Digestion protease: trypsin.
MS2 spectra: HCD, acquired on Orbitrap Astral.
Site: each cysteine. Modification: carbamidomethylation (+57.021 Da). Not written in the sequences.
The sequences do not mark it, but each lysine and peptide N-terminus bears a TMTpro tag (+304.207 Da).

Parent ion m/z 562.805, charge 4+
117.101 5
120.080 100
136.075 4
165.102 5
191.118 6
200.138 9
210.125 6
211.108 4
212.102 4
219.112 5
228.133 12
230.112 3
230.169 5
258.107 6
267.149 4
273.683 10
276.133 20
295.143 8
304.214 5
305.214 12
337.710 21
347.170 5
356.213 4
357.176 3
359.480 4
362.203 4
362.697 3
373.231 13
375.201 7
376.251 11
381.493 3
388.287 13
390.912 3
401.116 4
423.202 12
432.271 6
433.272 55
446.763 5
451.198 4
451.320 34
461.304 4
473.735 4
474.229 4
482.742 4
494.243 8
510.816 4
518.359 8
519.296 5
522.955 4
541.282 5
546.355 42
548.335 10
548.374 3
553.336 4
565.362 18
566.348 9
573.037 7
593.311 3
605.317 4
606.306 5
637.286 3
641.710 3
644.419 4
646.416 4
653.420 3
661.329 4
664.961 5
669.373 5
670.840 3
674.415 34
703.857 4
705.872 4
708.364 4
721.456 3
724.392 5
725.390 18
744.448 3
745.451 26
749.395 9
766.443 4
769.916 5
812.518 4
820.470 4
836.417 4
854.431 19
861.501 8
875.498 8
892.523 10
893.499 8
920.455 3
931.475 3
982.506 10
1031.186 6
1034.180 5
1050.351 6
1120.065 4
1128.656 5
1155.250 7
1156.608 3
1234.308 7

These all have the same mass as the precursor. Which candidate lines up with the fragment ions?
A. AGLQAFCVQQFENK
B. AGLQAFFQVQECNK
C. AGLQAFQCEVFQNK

B, AGLQAFFQVQECNK. b and y ion matches: 8 for A, 13 for B and 8 for C.

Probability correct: 99%
Assignments: {"120.080": "immonium F", "191.118": "AF-CO internal", "200.138": "QV-CO internal", "219.112": "AF internal", "228.133": "QV internal", "230.112": "QE-CO internal", "258.107": "QE internal", "267.149": "FF-CO internal", "276.133": "FQ internal", "295.143": "FF internal", "305.214": "cleaved tag", "347.170": "QAF internal", "357.176": "VQE internal", "375.201": "FQV internal", "376.251": "b(1)", "423.202": "FFQ internal", "433.272": "b(2)", "451.320": "y(1)", "482.742": "y(5)-H2O(2+)", "518.359": "a(3)", "541.282": "y(6)(2+)", "546.355": "b(3)", "548.335": "y(2)-NH3", "565.362": "y(2)", "605.317": "y(7)(2+)", "646.416": "a(4)", "674.415": "b(4)", "708.364": "y(3)-NH3", "725.390": "y(3)", "745.451": "b(5)", "836.417": "y(4)-H2O", "854.431": "y(4)", "875.498": "b(6)-NH3", "892.523": "b(6)", "982.506": "y(5)"}